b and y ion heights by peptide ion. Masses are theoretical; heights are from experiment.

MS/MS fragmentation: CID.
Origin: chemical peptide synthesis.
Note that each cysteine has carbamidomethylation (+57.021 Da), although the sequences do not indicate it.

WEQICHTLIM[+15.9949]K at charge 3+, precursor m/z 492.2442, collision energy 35
147.113 1 y(1)
204.120 1 y(3)²⁺
294.148 2 y(2)
311.186 1 y(5)²⁺
316.129 21 b(2)
379.715 4 y(6)²⁺
407.232 7 y(3)
427.684 10 b(6)²⁺
444.188 7 b(3)
459.730 20 y(7)²⁺
478.208 4 b(7)²⁺
516.272 30 y(8)²⁺
520.316 7 y(4)
534.750 3 b(8)²⁺
557.272 3 b(4)
580.302 100 y(9)²⁺
591.292 1 b(9)²⁺
621.364 10 y(5)
644.823 77 y(10)²⁺
717.302 1 b(5)
758.423 4 y(6)
854.361 2 b(6)
918.454 1 y(7)
955.409 1 b(7)
1031.538 1 y(8)
1068.493 1 b(8)
1181.577 1 b(9)

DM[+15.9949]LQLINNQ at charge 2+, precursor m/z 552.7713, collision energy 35
261.119 6 y(2)
263.070 4 b(2)
375.162 73 y(3)
376.154 15 b(3)
488.246 30 y(4)
504.212 20 b(4)
601.330 16 y(5)
617.296 25 b(5)
729.389 7 y(6)
730.380 100 b(6)
842.473 3 y(7)
844.423 16 b(7)
958.466 18 b(8)
989.508 1 y(8)

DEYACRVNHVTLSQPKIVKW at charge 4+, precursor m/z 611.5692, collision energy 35
167.100 1 y(2)²⁺
216.634 3 y(3)²⁺
257.502 1 y(6)³⁺
273.176 1 y(4)²⁺
366.894 2 y(9)³⁺
382.498 3 b(9)³⁺
385.750 10 y(6)²⁺
400.576 2 y(10)³⁺
415.521 2 b(10)³⁺
433.599 8 y(11)³⁺
447.692 3 b(7)²⁺
449.779 2 y(7)²⁺
479.286 22 y(12)³⁺
486.898 8 b(12)³⁺
493.295 15 y(8)²⁺
515.909 8 b(13)³⁺
517.300 3 y(13)³⁺
545.345 22 y(4)
549.837 13 y(9)²⁺
558.595 7 b(14)³⁺
573.243 54 b(9)²⁺
590.946 10 b(15)³⁺
600.361 8 y(10)²⁺
602.356 2 y(15)³⁺
622.777 57 b(10)²⁺
649.895 42 y(11)²⁺
673.301 35 b(11)²⁺
673.440 35 y(5)
718.425 23 y(12)²⁺
729.843 12 b(12)²⁺
747.060 100 b(19)³⁺
770.492 68 y(6)
773.359 19 b(13)²⁺
775.446 19 y(13)²⁺
776.748 5 y(19)³⁺
795.309 14 b(6)
824.980 6 y(14)²⁺
837.389 54 b(14)²⁺
885.915 10 b(15)²⁺
894.377 28 b(7)
898.551 4 y(7)
949.963 8 b(16)²⁺
985.583 23 y(8)
1006.505 18 b(17)²⁺
1008.420 38 b(8)
1018.565 7 y(17)²⁺
1056.039 78 b(18)²⁺
1098.667 6 y(9)
1145.479 9 b(9)
1164.618 1 y(19)²⁺
1199.715 17 y(10)
1244.548 3 b(10)
1298.783 2 y(11)
1345.595 1 b(11)
1435.842 1 y(12)
1458.679 1 b(12)
1545.711 1 b(13)
1549.885 1 y(13)
1673.770 1 b(14)
1770.823 1 b(15)

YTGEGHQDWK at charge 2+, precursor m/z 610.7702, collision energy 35
265.118 6 b(2)
322.140 1 b(3)
323.135 1 b(6)²⁺
333.192 71 y(2)
357.172 1 y(5)²⁺
385.683 1 y(6)²⁺
387.164 1 b(7)²⁺
444.678 1 b(8)²⁺
448.219 5 y(3)
450.204 1 y(7)²⁺
451.182 4 b(4)
478.715 31 y(8)²⁺
508.204 1 b(5)
529.239 20 y(9)²⁺
537.717 3 b(9)²⁺
576.278 9 y(4)
645.263 8 b(6)
713.337 6 y(5)
770.358 19 y(6)
773.321 6 b(7)
888.348 100 b(8)
899.401 3 y(7)
956.422 27 y(8)
1057.470 3 y(9)
1074.427 10 b(9)

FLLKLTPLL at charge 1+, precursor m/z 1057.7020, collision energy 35
342.239 1 y(3)
374.244 4 b(3)
443.286 1 y(4)
502.339 6 b(4)
556.370 1 y(5)
615.423 20 b(5)
684.465 6 y(6)
716.471 100 b(6)
797.549 5 y(7)
813.523 3 b(7)
910.634 1 y(8)
926.607 24 b(8)

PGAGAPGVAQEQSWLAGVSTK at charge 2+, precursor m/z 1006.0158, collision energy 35
283.140 1 b(4)
335.193 13 y(3)
354.177 20 b(5)
434.261 3 y(4)
451.230 2 b(6)
491.282 14 y(5)
508.251 2 b(7)
538.790 1 y(10)²⁺
562.320 17 y(6)
603.312 1 y(11)²⁺
607.320 14 b(8)
667.341 1 y(12)²⁺
675.404 13 y(7)
678.357 9 b(9)
702.859 1 y(13)²⁺
752.394 1 y(14)²⁺
780.904 5 y(15)²⁺
806.416 7 b(10)
829.431 97 y(16)²⁺
861.483 10 y(8)
864.949 9 y(17)²⁺
893.460 3 y(18)²⁺
928.979 3 y(19)²⁺
935.458 8 b(11)
948.515 18 y(9)
957.489 4 y(20)²⁺
1063.517 8 b(12)
1076.573 17 y(10)
1150.549 7 b(13)
1205.616 22 y(11)
1333.675 25 y(12)
1336.628 7 b(14)
1404.712 56 y(13)
1449.712 14 b(15)
1503.780 8 y(14)
1520.749 12 b(16)
1560.802 5 y(15)
1577.771 4 b(17)
1657.854 100 y(16)
1676.839 17 b(18)
1728.891 2 y(17)
1763.871 2 b(19)
1785.913 2 y(18)
1856.950 1 y(19)
1864.919 2 b(20)
1913.972 1 y(20)

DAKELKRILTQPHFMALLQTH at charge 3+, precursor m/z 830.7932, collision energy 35
257.124 7 y(2)
279.150 1 b(5)²⁺
306.179 1 y(5)²⁺
315.166 1 b(3)
343.198 2 b(6)²⁺
385.183 3 y(3)
407.218 1 y(7)²⁺
421.248 1 b(7)²⁺
444.209 5 b(4)
498.267 6 y(4)
534.332 5 b(9)²⁺
549.282 4 y(9)²⁺
557.293 8 b(5)
597.808 18 y(10)²⁺
611.351 6 y(5)
648.885 34 b(11)²⁺
682.388 11 y(6)
685.388 4 b(6)
697.412 12 b(12)²⁺
712.361 9 y(12)²⁺
765.941 34 b(13)²⁺
768.903 16 y(13)²⁺
813.429 24 y(7)
839.475 17 b(14)²⁺
841.489 5 b(7)
903.496 6 y(15)²⁺
904.996 23 b(15)²⁺
940.514 31 b(16)²⁺
954.573 5 b(8)
960.497 24 y(8)
967.543 7 y(16)²⁺
997.056 46 b(17)²⁺
1024.085 12 y(17)²⁺
1053.598 59 b(18)²⁺
1067.657 12 b(9)
1088.607 13 y(18)²⁺
1097.556 7 y(9)
1117.628 76 b(19)²⁺
1152.654 6 y(19)²⁺
1168.151 100 b(20)²⁺
1168.705 100 b(10)
1194.609 17 y(10)
1296.763 29 b(11)
1322.667 1 y(11)
1393.816 1 b(12)
1423.715 1 y(12)
1530.875 1 b(13)
1536.799 1 y(13)
1649.883 1 y(14)
1677.943 1 b(14)
1808.984 1 b(15)
1880.021 1 b(16)
1934.079 1 y(16)

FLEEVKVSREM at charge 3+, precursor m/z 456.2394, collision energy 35
150.058 1 y(1)
218.105 1 y(3)²⁺
261.160 9 b(2)
279.101 1 y(2)
311.155 1 y(5)²⁺
373.708 1 b(6)²⁺
375.202 1 y(6)²⁺
390.202 2 b(3)
424.737 17 y(7)²⁺
435.202 6 y(3)
466.758 1 b(8)²⁺
489.258 3 y(8)²⁺
519.245 2 b(4)
522.234 3 y(4)
544.809 12 b(9)²⁺
553.779 100 y(9)²⁺
609.330 1 b(10)²⁺
610.321 16 y(10)²⁺
618.313 2 b(5)
621.302 3 y(5)
746.408 1 b(6)
749.397 1 y(6)
845.477 1 b(7)
848.466 1 y(7)
977.508 1 y(8)

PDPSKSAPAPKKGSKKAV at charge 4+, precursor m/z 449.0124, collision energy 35
149.109 1 y(4)³⁺
178.120 1 y(5)³⁺
197.127 1 y(6)³⁺
223.160 1 y(4)²⁺
263.137 1 b(5)²⁺
266.676 1 y(5)²⁺
282.524 1 y(8)³⁺
306.653 1 b(6)²⁺
314.875 1 y(9)³⁺
338.554 1 y(10)³⁺
342.172 2 b(7)²⁺
359.235 3 y(7)²⁺
359.529 3 b(11)³⁺
370.905 1 y(11)³⁺
390.698 1 b(8)²⁺
394.584 2 y(12)³⁺
421.235 1 b(13)³⁺
423.282 1 y(8)²⁺
445.313 1 y(4)
450.245 1 b(14)³⁺
492.944 1 b(15)³⁺
507.327 3 y(10)²⁺
527.654 100 y(16)³⁺
532.345 1 y(5)
535.642 2 b(16)³⁺
538.790 2 b(11)²⁺
565.997 22 y(17)³⁺
589.367 6 y(6)
591.372 4 y(12)²⁺
602.838 1 b(12)²⁺
612.299 1 b(6)
631.349 1 b(13)²⁺
634.888 13 y(13)²⁺
674.865 1 b(14)²⁺
683.336 3 b(7)
698.935 5 y(14)²⁺
717.462 3 y(7)
738.912 2 b(15)²⁺
742.451 5 y(15)²⁺
780.389 1 b(8)
802.960 1 b(16)²⁺
838.478 1 b(17)²⁺
845.557 1 y(8)
848.491 1 y(17)²⁺
851.426 1 b(9)
942.609 1 y(9)
948.479 1 b(10)
1013.647 1 y(10)
1076.573 1 b(11)
1110.699 1 y(11)
1181.736 1 y(12)
1268.769 1 y(13)

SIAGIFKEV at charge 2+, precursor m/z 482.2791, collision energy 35
201.123 30 b(2)
247.129 6 y(2)
272.160 13 b(3)
318.192 1 y(5)²⁺
329.182 6 b(4)
346.703 1 y(6)²⁺
359.218 2 b(7)²⁺
375.224 10 y(3)
382.221 12 y(7)²⁺
423.740 14 b(8)²⁺
438.763 2 y(8)²⁺
442.266 24 b(5)
522.292 55 y(4)
589.334 8 b(6)
635.376 9 y(5)
692.398 31 y(6)
717.429 23 b(7)
763.435 100 y(7)
846.472 40 b(8)
876.519 1 y(8)